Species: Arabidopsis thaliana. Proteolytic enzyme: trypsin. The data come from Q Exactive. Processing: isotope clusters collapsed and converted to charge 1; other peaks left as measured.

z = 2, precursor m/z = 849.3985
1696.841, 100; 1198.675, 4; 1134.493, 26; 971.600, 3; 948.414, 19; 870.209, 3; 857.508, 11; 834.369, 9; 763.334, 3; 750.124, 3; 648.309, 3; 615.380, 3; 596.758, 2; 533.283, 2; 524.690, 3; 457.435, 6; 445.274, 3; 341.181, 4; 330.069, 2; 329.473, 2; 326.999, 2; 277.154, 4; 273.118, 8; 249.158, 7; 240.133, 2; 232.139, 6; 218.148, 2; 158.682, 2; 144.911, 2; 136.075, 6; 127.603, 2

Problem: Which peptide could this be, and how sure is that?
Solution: LYSSLWNADDWATR
Est. probability: 0.85
Not ruled out: IYSSLWNADDWATR (0.15)
I/L variants: identical fragment masses.

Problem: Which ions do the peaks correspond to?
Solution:
y4	533.283
y5 +D	648.309
y6 +D	763.334
y7 +A	834.369
y8 +N	948.414
y9 +W	1134.493
b2 +LY	277.154
a2	249.158
imm. Y	136.075

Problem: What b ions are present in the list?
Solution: b2.

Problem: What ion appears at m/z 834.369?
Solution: m/z 834.369 = y7; the last 7 residues (ADDWATR), charge 1+.